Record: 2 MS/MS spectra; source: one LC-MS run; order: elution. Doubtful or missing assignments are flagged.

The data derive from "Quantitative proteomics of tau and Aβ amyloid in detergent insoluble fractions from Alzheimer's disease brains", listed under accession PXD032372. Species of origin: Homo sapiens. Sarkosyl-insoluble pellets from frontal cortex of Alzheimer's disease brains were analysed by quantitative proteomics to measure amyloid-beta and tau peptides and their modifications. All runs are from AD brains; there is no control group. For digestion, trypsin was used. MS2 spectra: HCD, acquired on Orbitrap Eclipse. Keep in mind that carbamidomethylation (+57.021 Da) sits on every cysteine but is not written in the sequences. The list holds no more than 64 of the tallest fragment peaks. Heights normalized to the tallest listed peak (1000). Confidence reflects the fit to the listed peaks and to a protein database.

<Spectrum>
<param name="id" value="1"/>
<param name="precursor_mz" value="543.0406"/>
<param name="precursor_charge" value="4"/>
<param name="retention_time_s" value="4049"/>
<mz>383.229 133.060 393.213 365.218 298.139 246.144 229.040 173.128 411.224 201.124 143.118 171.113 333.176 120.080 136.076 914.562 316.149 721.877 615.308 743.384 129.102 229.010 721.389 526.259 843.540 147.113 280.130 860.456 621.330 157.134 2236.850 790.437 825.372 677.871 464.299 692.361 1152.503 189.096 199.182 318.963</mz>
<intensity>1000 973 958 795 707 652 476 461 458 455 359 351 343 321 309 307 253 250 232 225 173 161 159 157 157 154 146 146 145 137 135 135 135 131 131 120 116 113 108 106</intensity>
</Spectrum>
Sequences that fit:
1. SLREEISLLEHEKESELK, probability 0.90
Stretches of unproven order: S1-L2, R3-E5, L9-L17
Peak labels:
173.128 a2
201.124 b2
615.308 b5
129.102 y1-H2O
721.389 y12(2+)
147.113 y1
621.330 y10(2+)
677.871 y11(2+)

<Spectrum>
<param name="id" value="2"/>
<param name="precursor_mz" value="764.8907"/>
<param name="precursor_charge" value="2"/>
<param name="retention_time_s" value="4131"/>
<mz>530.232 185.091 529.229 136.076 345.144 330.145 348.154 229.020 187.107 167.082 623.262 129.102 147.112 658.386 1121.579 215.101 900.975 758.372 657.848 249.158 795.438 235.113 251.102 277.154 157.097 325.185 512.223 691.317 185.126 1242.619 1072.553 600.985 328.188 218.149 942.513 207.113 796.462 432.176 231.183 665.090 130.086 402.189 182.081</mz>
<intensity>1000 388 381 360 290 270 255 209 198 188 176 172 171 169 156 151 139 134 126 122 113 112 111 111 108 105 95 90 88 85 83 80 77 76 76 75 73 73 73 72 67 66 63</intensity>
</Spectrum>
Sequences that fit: no reliable match